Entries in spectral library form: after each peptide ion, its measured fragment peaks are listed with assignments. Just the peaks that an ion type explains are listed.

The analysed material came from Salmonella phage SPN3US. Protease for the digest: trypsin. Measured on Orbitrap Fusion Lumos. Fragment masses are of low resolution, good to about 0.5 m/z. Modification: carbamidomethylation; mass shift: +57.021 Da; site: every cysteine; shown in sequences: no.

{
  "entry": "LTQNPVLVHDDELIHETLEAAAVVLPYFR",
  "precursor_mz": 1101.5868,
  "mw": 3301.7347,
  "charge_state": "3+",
  "mass": [110.18,135.99,175.20,187.15,215.10,243.18,325.12,457.22,564.30,582.18,583.20,610.24,681.40,695.32,737.87,794.35,795.38,858.90,863.37,865.30,893.40,894.44,927.45,964.45,965.53,969.06,974.57,978.49,1025.63,1035.50,1036.50,1099.17,1106.55,1107.51,1134.56,1219.62,1235.64,1236.69,1449.71,1450.73],
  "intensity": [53.7,40.2,35.4,26.1,46.2,46.3,43.2,45.8,24.3,100.0,46.5,42.0,32.5,44.1,26.6,81.3,41.5,40.4,25.4,28.8,71.9,28.1,30.7,85.8,42.8,22.4,22.7,29.5,30.7,86.7,31.4,40.8,86.1,40.6,38.0,23.8,43.5,31.5,40.0,25.4],
  "label": ["immonium H","immonium Y","y1","a2","b2","y3^2","b3-H2O","b4","y4-H2O","y4","y4 isotope","y16^3","b12^2","y5","b13^2","y6","y6 isotope","y15^2","b15^2","b8","y7","y7 isotope","b16^2","y8","y8 isotope","b17-H2O^2","a9","b17^2","b18-H2O^2","y9","y9 isotope","b19^2","y10","y10 isotope","b20^2","y21^2","y11","y11 isotope","y13","y13 isotope"]
}
Estimated confidence: 99%

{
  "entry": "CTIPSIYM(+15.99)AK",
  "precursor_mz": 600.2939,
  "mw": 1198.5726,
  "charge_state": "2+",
  "mass": [129.15,133.16,136.13,147.16,200.19,218.16,234.19,244.18,262.13,357.23,365.20,375.23,413.28,528.31,591.52,641.35,728.37,825.39,826.44,938.45],
  "intensity": [12.4,6.4,6.5,9.1,6.3,6.4,22.7,75.4,45.3,37.4,8.7,11.1,24.1,13.3,20.3,5.4,11.8,100.0,8.9,9.6],
  "label": ["y1-H2O","a1","immonium Y","y1","y2-H2O","y2","a2","b2-H2O","b2","b3-H2O","y3","b3","y7^2","y4","precursor-H2O^2","y5","y6","y7","y7 isotope","y8"]
}
Estimated confidence: 99%

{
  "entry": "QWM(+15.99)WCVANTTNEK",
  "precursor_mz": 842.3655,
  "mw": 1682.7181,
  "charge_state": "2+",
  "mass": [129.14,147.11,159.01,276.14,287.14,297.12,298.12,315.15,444.22,491.26,592.29,706.23,777.31,833.38,876.32,1036.35],
  "intensity": [59.4,66.2,33.2,41.1,48.9,45.3,46.6,40.0,100.0,36.8,43.9,47.8,80.4,56.2,37.1,37.0],
  "label": ["y1-H2O","y1","immonium W","y2","a2","b2-H2O","b2-NH3","b2","b3-H2O","y4","y5","y6","y7","precursor-H2O^2","y8","y9"]
}
Estimated confidence: 99%

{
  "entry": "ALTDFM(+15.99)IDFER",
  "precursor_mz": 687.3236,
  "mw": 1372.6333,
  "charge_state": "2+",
  "mass": [120.11,157.07,175.14,185.14,286.13,304.26,383.16,401.29,451.20,487.32,566.24,595.34,678.35,679.33,680.35,791.30,826.31,973.41,1088.40,1189.43],
  "intensity": [41.5,100.0,21.9,61.2,16.1,7.3,11.6,14.0,35.3,26.0,50.3,10.4,16.5,54.9,7.2,7.8,41.7,39.9,33.6,32.7],
  "label": ["immonium F","a2","y1","b2","b3","y2","b4-H2O","b4","y3","y7^2","y4","y9^2","precursor-H2O^2","y5","y5 isotope","b7-NH3","y6","y7","y8","y9"]
}
Estimated confidence: 99%

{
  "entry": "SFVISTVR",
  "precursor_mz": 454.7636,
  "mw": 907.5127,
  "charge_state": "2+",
  "mass": [120.22,175.19,207.13,235.16,257.17,334.21,358.24,375.28,462.30,463.42,557.35,575.35,576.40,656.43,674.42,675.42],
  "intensity": [9.7,9.9,100.0,51.5,3.5,10.2,2.6,5.8,45.7,1.7,3.2,72.5,3.2,2.1,72.1,3.0],
  "label": ["immonium F","y1","a2","b2","y2-NH3","b3","y3-NH3","y3","y4","y4 isotope","y5-H2O","y5","y5 isotope","y6-H2O","y6","y6 isotope"]
}
Estimated confidence: 99%